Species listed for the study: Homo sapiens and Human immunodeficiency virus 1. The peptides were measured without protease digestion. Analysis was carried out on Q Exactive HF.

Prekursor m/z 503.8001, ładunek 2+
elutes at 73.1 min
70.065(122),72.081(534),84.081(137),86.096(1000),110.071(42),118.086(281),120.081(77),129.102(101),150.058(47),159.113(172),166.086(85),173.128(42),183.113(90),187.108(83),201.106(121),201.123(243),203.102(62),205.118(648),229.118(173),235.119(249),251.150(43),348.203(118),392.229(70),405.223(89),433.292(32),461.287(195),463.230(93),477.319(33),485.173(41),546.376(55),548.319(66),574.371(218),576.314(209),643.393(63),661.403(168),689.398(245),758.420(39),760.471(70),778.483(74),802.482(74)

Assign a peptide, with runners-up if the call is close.
IDPHLLLSV, secure, 99%

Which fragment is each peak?
imm. P (70.07); imm. V (72.08); imm. L/I (86.10); imm. H (110.07); y1 (118.09); y2-H2O (187.11); a2 (201.12); y2 (205.12); b2 (229.12); int PH (235.12); int HL (251.15); int PHL (348.20); int PHLL (461.29); b4 (463.23); int HLLL (477.32); a5 (548.32); int PHLLL (574.37); b5 (576.31); a6 (661.40); b6 (689.40); y7-H2O (760.47); y7 (778.48); b7 (802.48)

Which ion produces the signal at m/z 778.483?
m/z 778.483 corresponds to y7, i.e. the last 7 residues (PHLLLSV), charge 1+.